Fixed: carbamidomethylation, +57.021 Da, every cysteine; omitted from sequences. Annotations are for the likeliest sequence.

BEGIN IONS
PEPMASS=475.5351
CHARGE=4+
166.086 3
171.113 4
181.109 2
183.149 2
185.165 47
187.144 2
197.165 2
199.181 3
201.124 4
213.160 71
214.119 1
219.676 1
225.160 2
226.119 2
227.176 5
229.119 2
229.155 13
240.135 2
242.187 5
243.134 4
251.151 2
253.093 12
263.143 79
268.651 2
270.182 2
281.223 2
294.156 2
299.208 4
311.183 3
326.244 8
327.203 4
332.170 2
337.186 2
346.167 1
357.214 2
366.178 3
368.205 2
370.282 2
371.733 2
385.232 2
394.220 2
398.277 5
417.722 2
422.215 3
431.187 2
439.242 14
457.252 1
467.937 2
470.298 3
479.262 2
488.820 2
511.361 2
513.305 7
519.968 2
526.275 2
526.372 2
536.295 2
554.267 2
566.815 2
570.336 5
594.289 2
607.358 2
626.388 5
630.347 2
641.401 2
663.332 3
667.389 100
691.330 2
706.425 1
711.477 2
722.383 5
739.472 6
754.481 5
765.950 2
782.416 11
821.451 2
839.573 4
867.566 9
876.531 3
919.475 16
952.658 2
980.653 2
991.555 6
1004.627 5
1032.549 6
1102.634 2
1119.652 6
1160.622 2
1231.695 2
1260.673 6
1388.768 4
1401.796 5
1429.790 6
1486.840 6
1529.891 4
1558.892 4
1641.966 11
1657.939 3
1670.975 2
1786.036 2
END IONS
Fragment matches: 229.155 -> y2 +PL; 357.214 -> y4 +GA; 570.336 -> y6 +GR; 667.389 -> y7 +P; 782.416 -> y8 +D; 919.475 -> y9 +H; 1260.673 -> y12 +DII; 1388.768 -> y13 +K; 1657.939 -> y16 +GLV; 1786.036 -> y17 +K; 242.187 -> b2 +IK; 299.208 -> b3 +G; 511.361 -> b5 +LV; 754.481 -> b7 +KD; 867.566 -> b8 +I; 980.653 -> b9 +I; 1670.975 -> b16; 225.160 -> b2-NH3; 839.573 -> a8; 952.658 -> a9; 226.119 -> internal GAP; 270.182 -> internal GLV; 311.183 -> internal PGR; 366.178 -> internal IHD; 368.205 -> internal PGRG; 398.277 -> internal KGLV; 439.242 -> internal PGRGA; 470.298 -> internal KDII; 479.262 -> internal DIIH; 536.295 -> internal PGRGAP
Possible sequences:
1) IKGLVKDIIHDPGRGAPL: high
Mods: none
Chemical formula: C86H147N25O23
Calculated monoisotopic mass: 1898.1102 Da
Precursor mass error: +0.6 ppm
Cleavages seen: 13 of 17
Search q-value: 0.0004
From protein: Large ribosomal subunit protein uL2 (rpl-8, Q9XVF7)
Taxon: Caenorhabditis elegans
Neutral mass: 1898.111 Da

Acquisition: Sample origin: Caenorhabditis elegans. The sample: strain: syp-4::ha(ie29); gfp::cosa-1(meIs8); genotype: HA-tagged SYP-4, GFP-tagged COSA-1; material: meiotic nuclei from germline; time: young adult (48 hours after L1); medium: peptone-enriched nematode growth medium with E. coli OP50; treatment: bait: anti-HA antibody (SYP-4::HA); extract: anti-HA immunoprecipitation, in-gel digestion. Enzymatic digestion was performed using chymotrypsin.